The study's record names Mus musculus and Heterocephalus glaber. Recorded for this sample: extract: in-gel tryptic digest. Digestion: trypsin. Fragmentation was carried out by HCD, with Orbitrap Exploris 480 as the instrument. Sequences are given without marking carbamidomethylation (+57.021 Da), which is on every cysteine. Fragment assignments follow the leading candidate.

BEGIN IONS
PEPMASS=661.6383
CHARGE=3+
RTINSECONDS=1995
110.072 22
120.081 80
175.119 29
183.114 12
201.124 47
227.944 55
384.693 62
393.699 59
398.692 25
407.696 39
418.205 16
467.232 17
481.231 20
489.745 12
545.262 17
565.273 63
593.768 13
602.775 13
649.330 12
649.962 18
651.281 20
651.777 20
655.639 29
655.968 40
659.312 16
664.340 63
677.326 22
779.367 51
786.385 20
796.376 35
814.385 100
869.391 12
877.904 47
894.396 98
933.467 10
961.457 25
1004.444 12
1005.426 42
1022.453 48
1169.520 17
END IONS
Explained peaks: y1 at 175.119; y3 at 418.205; y4 at 565.273; y5 at 664.340; y6 at 779.367; y7 at 894.396; y8 at 1022.453; y9 at 1169.520; y12²⁺ at 796.376; y13²⁺ at 877.904; b5 at 677.326; b6 at 814.385; b6²⁺ at 407.696; b7 at 961.457; b7²⁺ at 481.231; b8²⁺ at 545.262; b9²⁺ at 602.775; y8-H2O at 1004.444; y8-NH3 at 1005.426; y13-NH3²⁺ at 869.391; b5-H2O at 659.312; b6-H2O²⁺ at 398.692; b9-H2O²⁺ at 593.768; b10-H2O²⁺ at 651.281; b10-NH3²⁺ at 651.777; a2 at 201.124; a5 at 649.330; a6 at 786.385; prec-H2O³⁺ at 655.639; prec-NH3³⁺ at 655.968; Imm-H at 110.072; Imm-F at 120.081
Top hit: EVYREHFQDDVFNER
Estimated confidence: near certain
Molecular formula: C87H123N25O29
Error: +0.6 ppm
Intensity explained: 82%
Cleavages seen: 11 of 14
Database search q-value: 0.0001
Taxon: Mus musculus
Precursor neutral mass: 1981.893 Da